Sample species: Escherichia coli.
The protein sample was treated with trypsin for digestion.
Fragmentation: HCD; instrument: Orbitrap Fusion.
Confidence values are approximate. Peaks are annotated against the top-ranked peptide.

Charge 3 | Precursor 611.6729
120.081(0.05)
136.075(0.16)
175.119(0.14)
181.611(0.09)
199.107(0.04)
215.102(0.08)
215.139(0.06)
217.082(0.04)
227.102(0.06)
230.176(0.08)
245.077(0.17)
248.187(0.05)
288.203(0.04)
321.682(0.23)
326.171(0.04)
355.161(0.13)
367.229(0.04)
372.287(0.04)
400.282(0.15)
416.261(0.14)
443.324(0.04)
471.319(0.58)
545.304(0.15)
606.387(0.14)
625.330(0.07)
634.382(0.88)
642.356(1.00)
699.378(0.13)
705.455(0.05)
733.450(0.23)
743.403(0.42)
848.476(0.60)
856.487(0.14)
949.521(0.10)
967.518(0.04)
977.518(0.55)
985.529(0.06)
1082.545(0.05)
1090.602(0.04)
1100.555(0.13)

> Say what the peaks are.
642.356 [y5] | 634.382 [b4] | 848.476 [b6] | 977.518 [b7] | 743.403 [y6] | 733.450 [b5] | 321.682 [y5²⁺] | 245.077 [DE internal] | 136.075 [Imm-Y] | 545.304 [y4] | 856.487 [y7] | 175.119 [y1] | 416.261 [y3] | 355.161 [PEQ internal] | 1100.555 [y9] | 949.521 [a7] | 215.102 [VD internal] | 625.330 [y5-NH3] | 985.529 [y8] | 215.139 [LT internal] | 227.102 [PE internal] | 1082.545 [y9-H2O] | 217.082 [DE-CO internal] | 967.518 [y8-H2O] | 199.107 [TP internal] | 1090.602 [b8] | 288.203 [y2]

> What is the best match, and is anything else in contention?
(tmt)-GLAYVDELTPEQIR
Reliability: near certain, 99%